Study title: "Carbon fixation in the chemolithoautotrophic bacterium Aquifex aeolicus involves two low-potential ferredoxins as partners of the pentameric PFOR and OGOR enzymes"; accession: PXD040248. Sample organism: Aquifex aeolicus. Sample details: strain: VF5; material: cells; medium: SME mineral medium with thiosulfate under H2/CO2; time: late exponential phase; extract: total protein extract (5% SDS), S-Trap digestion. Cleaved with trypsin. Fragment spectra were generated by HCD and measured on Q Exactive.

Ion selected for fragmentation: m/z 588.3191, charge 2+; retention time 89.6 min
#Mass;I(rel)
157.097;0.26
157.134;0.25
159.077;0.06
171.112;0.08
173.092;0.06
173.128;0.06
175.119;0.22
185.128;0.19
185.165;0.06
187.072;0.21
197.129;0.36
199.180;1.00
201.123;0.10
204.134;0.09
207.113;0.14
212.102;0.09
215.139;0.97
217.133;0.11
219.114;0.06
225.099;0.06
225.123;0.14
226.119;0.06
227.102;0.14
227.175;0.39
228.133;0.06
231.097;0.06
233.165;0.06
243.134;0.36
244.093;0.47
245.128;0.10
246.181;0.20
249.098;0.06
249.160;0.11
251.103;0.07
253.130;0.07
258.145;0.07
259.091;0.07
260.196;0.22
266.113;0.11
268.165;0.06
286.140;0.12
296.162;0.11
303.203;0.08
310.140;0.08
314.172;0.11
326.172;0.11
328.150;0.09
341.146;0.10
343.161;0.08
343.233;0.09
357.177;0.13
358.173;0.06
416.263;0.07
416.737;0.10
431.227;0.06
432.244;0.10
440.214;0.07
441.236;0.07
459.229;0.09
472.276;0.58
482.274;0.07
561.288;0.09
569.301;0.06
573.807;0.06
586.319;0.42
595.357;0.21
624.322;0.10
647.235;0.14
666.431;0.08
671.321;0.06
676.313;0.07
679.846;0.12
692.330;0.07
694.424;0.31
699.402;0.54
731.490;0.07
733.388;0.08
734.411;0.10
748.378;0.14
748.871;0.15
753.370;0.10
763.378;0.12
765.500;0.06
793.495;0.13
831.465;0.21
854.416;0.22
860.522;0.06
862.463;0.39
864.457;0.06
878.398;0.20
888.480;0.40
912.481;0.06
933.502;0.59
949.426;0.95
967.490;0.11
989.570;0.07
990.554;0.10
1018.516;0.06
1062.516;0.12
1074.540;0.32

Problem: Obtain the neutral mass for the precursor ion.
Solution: The expression (m/z − 1.00728) × 2 evaluates to 1174.624 Da.

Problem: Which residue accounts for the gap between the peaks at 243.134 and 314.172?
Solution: Spacing 71.038 -> alanine (A), residue mass 71.037.

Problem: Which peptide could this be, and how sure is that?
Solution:
- ELAYLNPEVK: 99%

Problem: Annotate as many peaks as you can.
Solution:
246.181	y2
472.276	y4
586.319	y5
699.402	y6
862.463	y7
933.502	y8
243.134	b2
314.172	b3
225.123	b2-H2O
296.162	b3-H2O
215.139	a2
326.172	PEV internal
341.146	NPE internal
Probably co-isolated: VGEGPFPTELK/2 at m/z 587.31, with b2 157.097, y2 260.196, b3 286.140, b4 343.161, b5 440.214, y6 734.411, y7 831.465, y8 888.480, y10 1074.540